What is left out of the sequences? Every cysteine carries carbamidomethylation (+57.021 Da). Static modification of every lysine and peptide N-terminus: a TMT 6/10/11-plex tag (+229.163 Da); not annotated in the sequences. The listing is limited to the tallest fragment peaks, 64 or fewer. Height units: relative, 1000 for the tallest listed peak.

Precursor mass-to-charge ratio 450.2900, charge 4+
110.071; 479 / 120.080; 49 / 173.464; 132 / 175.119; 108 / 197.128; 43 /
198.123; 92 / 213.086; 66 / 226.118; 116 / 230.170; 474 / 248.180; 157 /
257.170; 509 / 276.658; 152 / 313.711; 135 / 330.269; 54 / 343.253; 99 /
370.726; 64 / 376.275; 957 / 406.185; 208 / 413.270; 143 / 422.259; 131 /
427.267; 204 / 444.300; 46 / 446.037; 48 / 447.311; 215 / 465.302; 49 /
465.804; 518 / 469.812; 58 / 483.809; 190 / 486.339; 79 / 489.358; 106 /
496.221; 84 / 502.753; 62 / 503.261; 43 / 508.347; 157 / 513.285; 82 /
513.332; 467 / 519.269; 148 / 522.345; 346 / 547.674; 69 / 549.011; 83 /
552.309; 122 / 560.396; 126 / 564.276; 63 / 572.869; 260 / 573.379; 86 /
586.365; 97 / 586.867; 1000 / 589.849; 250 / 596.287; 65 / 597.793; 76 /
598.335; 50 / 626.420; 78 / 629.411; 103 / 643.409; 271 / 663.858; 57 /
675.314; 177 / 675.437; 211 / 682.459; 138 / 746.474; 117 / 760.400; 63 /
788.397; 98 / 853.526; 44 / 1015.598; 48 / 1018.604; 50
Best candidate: ITEKLELHK (99%)
Monoisotopic mass: 1797.1333 Da; Precursor mass error: -1.3 ppm; Share of listed intensity explained: 50%; Bond coverage: 7 of 8; Protein: Putative ADP-ribosylation factor (CTHT_0041850, G0SAD1); Location: 141-149; Taxon: Chaetomium thermophilum; Precursor neutral mass: 1797.131 Da; Residues whose order the peaks leave open: E3-K4
Fragment assignments:
110.071; 479 (imm H) / 120.080; 49 (unassigned) / 173.464; 132 (unassigned) / 175.119; 108 (unassigned) / 197.128; 43 (unassigned) /
198.123; 92 (unassigned) / 213.086; 66 (unassigned) / 226.118; 116 (unassigned) / 230.170; 474 (intact tag) / 248.180; 157 (unassigned) /
257.170; 509 (y2^2+) / 276.658; 152 (unassigned) / 313.711; 135 (y3^2+) / 330.269; 54 (unassigned) / 343.253; 99 (b1) /
370.726; 64 (unassigned) / 376.275; 957 (y1) / 406.185; 208 (unassigned) / 413.270; 143 (unassigned) / 422.259; 131 (unassigned) /
427.267; 204 (unassigned) / 444.300; 46 (b2) / 446.037; 48 (p-NH3^4+) / 447.311; 215 (unassigned) / 465.302; 49 (unassigned) /
465.804; 518 (b4^2+) / 469.812; 58 (unassigned) / 483.809; 190 (unassigned) / 486.339; 79 (unassigned) / 489.358; 106 (unassigned) /
496.221; 84 (unassigned) / 502.753; 62 (unassigned) / 503.261; 43 (unassigned) / 508.347; 157 (unassigned) / 513.285; 82 (unassigned) /
513.332; 467 (y2) / 519.269; 148 (unassigned) / 522.345; 346 (b5^2+) / 547.674; 69 (unassigned) / 549.011; 83 (unassigned) /
552.309; 122 (unassigned) / 560.396; 126 (unassigned) / 564.276; 63 (unassigned) / 572.869; 260 (unassigned) / 573.379; 86 (unassigned) /
586.365; 97 (unassigned) / 586.867; 1000 (b6^2+) / 589.849; 250 (unassigned) / 596.287; 65 (unassigned) / 597.793; 76 (unassigned) /
598.335; 50 (unassigned) / 626.420; 78 (y3) / 629.411; 103 (unassigned) / 643.409; 271 (b7^2+) / 663.858; 57 (unassigned) /
675.314; 177 (unassigned) / 675.437; 211 (unassigned) / 682.459; 138 (unassigned) / 746.474; 117 (unassigned) / 760.400; 63 (unassigned) /
788.397; 98 (unassigned) / 853.526; 44 (unassigned) / 1015.598; 48 (unassigned) / 1018.604; 50 (unassigned)

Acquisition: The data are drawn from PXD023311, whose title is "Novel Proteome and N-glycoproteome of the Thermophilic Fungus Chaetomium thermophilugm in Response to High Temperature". Sample from Thermochaetoides thermophila. Experimental condition: strain: CGMCC 3.17990; material: mycelium; medium: CCM medium; time: 3 days growth; temperature: 30, 50 and 55 °C mixed in one TMT set; fraction: 13. Digestion of the proteins employed trypsin. Mass spectrometer Q Exactive Plus, fragmentation HCD.